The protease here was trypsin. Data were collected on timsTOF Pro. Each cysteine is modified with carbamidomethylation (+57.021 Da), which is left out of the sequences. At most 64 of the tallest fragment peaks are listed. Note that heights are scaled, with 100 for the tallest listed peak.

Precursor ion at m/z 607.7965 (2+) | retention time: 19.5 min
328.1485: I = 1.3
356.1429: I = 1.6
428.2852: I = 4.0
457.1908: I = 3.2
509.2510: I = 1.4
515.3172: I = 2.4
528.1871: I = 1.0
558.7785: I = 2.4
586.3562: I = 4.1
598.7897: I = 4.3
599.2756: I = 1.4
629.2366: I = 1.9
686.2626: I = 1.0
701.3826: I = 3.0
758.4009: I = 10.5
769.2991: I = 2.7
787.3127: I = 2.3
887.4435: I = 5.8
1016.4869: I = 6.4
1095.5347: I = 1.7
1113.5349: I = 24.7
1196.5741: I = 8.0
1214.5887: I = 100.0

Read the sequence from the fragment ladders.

Precursor: m/z 607.7965; charge: 2+; neutral mass: 1213.578 Da.

The y series goes from the C-terminus, and its starting value is water plus a proton (19.018):
y 428.2852: +409.2674 = an unresolved gap
y 515.3172: +87.0320 = S
y 586.3562: +71.0390 = A
y 701.3826: +115.0264 = D
y 758.4009: +57.0183 = G
y 887.4435: +129.0426 = E
y 1016.4869: +129.0434 = E
y 1113.5349: +97.0480 = P
Final y -> MH+: 101.05 = T

b ladder (N-terminus first), start = proton (1.007):
b 328.1485: +327.1412 = an unresolved gap
b 457.1908: +129.0423 = E
b 629.2366: +172.0458 = a gap that may be D + G (this step gives no order)
b 787.3127: +158.0761 = a gap that may be A + S, or G + T (this step gives no order)
Last b ion to whole peptide (MH+, less water): 409.26 = an unresolved gap

That gives TPEEGDAS{409.2674}; these steps do not settle the rest.

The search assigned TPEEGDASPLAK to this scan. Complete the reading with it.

409.2674 Da is PLAK, whose residues add up to 409.269.
The peptide's calculated mass is 1213.583 Da.

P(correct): 99%
Marked peaks: y4 at 428.2852; y5 at 515.3172; y6 at 586.3562; y7 at 701.3826; y8 at 758.4009; y9 at 887.4435; y10 at 1016.4869; y11 at 1113.5349; b3 at 328.1485; b4 at 457.1908; b6 at 629.2366; b8 at 787.3127; y11-18 at 1095.5347; b8-18 at 769.2991; precursor-18^2 at 598.7897; precursor at 1214.5887; int. PEE at 356.1429